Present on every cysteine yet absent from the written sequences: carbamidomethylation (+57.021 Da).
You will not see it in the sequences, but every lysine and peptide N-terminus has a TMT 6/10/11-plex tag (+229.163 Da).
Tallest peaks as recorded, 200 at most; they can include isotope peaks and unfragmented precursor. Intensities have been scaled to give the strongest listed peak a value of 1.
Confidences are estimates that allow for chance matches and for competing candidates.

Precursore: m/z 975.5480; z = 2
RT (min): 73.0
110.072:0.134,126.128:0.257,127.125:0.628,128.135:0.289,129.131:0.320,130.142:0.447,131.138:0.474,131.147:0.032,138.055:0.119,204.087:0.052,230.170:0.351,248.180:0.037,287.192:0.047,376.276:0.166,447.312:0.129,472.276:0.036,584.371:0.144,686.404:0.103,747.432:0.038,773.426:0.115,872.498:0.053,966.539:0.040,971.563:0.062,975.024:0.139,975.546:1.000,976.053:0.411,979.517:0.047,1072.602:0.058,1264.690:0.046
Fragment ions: immonium H at 110.07, tag reporter at 126.13, tag reporter at 127.13, tag reporter at 128.14, tag reporter at 129.13, tag reporter at 130.14, tag reporter at 131.14, tag reporter at 131.15, cleaved tag at 230.17, b1 at 287.19, y1 at 376.28, y2 at 447.31, b3 at 472.28, y3 at 584.37, b5 at 686.40, y4 at 747.43, b6 at 773.43, b7 at 872.50, prec-H2O++ at 966.54, b8 at 971.56, prec++ at 975.55, prec++ 13C at 976.05, y6 at 979.52, b9 at 1072.60, y9 at 1264.69
Candidate: GQGTLSVVTMYHAK (prob. 0.99)
Modified residues: only the fixed ones
Error: +0.2 ppm
Neutral mass: 1949.081 Da
Order taken from the database: Q2-G3, T4-L5

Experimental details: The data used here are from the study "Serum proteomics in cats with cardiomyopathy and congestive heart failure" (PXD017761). Species sampled: Felis catus. Sample details: material: serum. Peptides were generated by digestion with trypsin. The measurements were made on Q Exactive.